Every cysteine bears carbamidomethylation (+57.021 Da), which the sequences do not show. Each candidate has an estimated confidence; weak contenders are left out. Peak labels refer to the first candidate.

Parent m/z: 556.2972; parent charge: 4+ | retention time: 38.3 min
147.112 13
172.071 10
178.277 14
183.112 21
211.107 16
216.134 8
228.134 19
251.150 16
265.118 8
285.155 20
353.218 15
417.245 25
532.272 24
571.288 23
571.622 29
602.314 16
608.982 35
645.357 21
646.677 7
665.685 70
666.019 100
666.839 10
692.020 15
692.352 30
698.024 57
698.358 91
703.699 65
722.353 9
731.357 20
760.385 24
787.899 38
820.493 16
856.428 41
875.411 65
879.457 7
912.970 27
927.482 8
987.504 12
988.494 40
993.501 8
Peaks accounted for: y1 +K (147.11); y4 +GNV (417.25); y5 +D (532.27); y6 +I (645.36); y7 +D (760.39); y8 +D (875.41); y9 +I (988.49); y11^2 +SK (602.31); y12^2 +E (666.84); y13^2 +E (731.36); y14^2 +I (787.90); y15^2 +H (856.43); y15^3 (571.29); y16^2 +L (912.97); y16^3 (608.98); y17^3 +I (646.68); y18^3 +G (665.69); y19^3 +N (703.70); b2 +LN (228.13); b3 +G (285.16); y13-H2O^2 (722.35); b2-NH3 (211.11); internal-NG (172.07); internal-SK (216.13); internal-LH (251.15); y15^3+i (571.62); y18^3+i (666.02)
Likeliest peptide: LNGILHIEESKIDDIDGNVK
Certainty: 99%
Competing matches: none
Mods: none | Chemical formula: C96H160N26O34 | Theoretical neutral mass: 2221.1590 Da | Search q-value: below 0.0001 | Precursor neutral mass: 2221.160 Da | Order taken from the database: S10-K11, G17-V19

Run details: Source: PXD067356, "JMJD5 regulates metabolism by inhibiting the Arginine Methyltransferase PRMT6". Species in the dataset: Homo sapiens and Mus musculus. PAC digest on HILIC beads (KingFisher) with trypsin; nanoLC on 25 cm Aurora C18 column, 70 min gradient; Orbitrap Fusion Lumos, DIA mode (45 windows). Conditions of this sample: genotype: JMJD5 catalytically dead mutant. The proteins had been digested by trypsin. These are HCD spectra acquired on Orbitrap Fusion Lumos.